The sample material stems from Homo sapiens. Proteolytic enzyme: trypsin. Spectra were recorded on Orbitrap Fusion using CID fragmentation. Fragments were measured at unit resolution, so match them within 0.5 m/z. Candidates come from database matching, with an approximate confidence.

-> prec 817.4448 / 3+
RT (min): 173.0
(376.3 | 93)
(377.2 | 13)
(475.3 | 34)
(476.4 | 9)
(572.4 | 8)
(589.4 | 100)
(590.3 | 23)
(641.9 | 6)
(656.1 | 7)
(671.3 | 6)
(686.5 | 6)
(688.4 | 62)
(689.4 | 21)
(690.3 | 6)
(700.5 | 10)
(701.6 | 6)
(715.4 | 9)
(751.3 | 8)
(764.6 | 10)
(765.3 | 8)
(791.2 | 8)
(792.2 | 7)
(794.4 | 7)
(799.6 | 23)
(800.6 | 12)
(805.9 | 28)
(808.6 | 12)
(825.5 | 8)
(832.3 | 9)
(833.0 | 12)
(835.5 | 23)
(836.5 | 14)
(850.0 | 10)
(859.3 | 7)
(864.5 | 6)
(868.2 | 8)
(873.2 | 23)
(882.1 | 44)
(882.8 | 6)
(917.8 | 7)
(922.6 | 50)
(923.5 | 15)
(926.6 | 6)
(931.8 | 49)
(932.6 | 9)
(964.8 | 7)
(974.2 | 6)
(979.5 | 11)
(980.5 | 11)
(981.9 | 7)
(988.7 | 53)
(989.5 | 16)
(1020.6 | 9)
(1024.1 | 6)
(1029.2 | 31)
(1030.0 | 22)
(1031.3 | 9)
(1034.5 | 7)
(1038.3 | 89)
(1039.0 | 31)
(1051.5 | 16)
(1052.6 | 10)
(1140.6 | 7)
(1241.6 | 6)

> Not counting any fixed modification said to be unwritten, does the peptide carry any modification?
Yes, it has a TMT 6/10/11-plex tag on K21.

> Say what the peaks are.
y1 +K[TMT6plex]	376.3
y2 +V	475.3
y3 +N	589.4
y4 +V	688.4
y5 +F	835.5
y6 +S	922.6
y7 +E	1051.5
b9	926.6
b11 +DV	1140.6
b12 +T	1241.6
b14++ +SA	700.5
b16++ +ES	808.6
b17++ +F	882.1
b18++ +V	931.8
b19++ +N	988.7
b20++ +V	1038.3
y3-NH3	572.4
y7-NH3	1034.5
b16-H2O++	799.6
b17-H2O++	873.2
b19-H2O++	979.5
b20-H2O++	1029.2
y1 M+1	377.2
y2 M+1	476.4
y3 M+1	590.3
y4 M+1	689.4
y5 M+1	836.5
y6 M+1	923.5
y7 M+1	1052.6

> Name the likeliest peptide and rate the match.
GTHGVIVVYDVTSAESFVNVK[TMT6plex] (firm, 99%)